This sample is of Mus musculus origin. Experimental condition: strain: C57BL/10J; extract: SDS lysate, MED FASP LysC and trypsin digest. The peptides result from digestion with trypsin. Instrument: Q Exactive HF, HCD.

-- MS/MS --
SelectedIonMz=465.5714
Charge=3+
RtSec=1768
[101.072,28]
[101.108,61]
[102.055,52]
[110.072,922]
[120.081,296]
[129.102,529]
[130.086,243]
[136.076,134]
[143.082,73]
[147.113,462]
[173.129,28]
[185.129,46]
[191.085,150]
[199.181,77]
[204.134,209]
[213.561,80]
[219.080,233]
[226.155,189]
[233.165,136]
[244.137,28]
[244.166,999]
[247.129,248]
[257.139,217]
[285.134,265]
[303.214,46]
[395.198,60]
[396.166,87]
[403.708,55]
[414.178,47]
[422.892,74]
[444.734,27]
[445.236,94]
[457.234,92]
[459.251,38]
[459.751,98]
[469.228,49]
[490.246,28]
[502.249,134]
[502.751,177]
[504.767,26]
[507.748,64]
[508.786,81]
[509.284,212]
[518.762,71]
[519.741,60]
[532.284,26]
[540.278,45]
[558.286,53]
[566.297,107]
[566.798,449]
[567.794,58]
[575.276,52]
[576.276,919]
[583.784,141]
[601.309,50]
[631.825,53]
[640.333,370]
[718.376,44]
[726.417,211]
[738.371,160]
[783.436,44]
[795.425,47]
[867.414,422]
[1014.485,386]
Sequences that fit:
- HFEHVRMVDPK (prob. 99%)
PTMs: none | Elemental formula: C62H95N19O16S | Theoretical neutral mass: 1393.6925 Da | Precursor error: -0.1 ppm | Cleavages seen: 7 of 10 | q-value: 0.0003 | From protein: Amyloid-beta precursor protein (App, P12023) | Residues: 511-521 | Species: Mus musculus | Observed mass: 1393.692 Da | Order not fixed by the main ion series: H1-F2, H4-R6
What each peak is: 101.11 immonium K; 102.06 immonium E; 110.07 immonium H; 120.08 immonium F; 129.10 y1-H2O; 130.09 y1-NH3; 147.11 y1; 226.16 y2-H2O; 244.17 y2; 257.14 a2; 285.13 b2; 395.20 b6-NH3(2+); 396.17 b3-H2O; 403.71 b6(2+); 414.18 b3; 469.23 b7(2+); 502.25 int RMVD; 518.76 b8(2+); 576.28 b9(2+)